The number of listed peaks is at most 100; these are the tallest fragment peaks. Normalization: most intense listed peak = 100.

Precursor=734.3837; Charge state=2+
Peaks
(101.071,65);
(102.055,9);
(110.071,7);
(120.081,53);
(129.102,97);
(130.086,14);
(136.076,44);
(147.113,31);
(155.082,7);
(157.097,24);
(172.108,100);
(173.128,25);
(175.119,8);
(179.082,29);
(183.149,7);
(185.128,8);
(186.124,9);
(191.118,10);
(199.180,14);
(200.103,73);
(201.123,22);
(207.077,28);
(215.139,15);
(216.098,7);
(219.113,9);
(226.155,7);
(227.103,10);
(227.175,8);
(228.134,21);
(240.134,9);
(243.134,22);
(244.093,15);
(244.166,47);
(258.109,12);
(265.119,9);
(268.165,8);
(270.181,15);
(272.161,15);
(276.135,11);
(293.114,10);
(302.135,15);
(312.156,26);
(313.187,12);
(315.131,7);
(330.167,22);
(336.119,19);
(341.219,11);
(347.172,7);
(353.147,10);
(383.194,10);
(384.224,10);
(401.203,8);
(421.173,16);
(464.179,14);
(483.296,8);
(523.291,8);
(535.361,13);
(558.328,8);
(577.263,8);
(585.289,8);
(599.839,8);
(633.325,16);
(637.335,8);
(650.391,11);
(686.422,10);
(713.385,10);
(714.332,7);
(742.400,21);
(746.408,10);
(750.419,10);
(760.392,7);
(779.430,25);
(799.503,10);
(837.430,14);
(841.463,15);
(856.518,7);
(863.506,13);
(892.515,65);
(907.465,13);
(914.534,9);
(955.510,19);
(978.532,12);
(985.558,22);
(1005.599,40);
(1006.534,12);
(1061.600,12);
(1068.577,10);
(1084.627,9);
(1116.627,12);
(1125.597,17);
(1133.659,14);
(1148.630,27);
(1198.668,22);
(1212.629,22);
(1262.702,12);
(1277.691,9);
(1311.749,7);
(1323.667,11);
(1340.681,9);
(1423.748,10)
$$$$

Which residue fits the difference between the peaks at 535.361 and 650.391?
Observed difference: 115.030. Matching residue: aspartate (D). Residue mass: 115.027.

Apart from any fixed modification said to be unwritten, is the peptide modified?
Yes. Present: acetylation on the N-terminus.

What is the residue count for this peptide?
11 residues long.

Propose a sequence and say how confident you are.
(+42.01)-YEQIIEDKFLK
ID confidence: strong, 90%

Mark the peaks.
Q immonium	101.071
E immonium	102.055
F immonium	120.081
y1-H2O	129.102
y1-NH3	130.086
Y immonium	136.076
y1	147.113
y4	535.361
y9-H2O²⁺	558.328
y5	650.391
y6	779.430
y7	892.515
y8	1005.599
y9-NH3	1116.627
y9	1133.659
y10	1262.702

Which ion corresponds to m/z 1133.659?
The signal at m/z 1133.659 is annotated y9: the last 9 residues (QIIEDKFLK), charge 1+.

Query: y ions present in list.
y1, y4, y5, y6, y7, y8, y9 and y10.

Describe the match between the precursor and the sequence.
The m/z should be 734.3901 in theory, so the error is -8.7 ppm.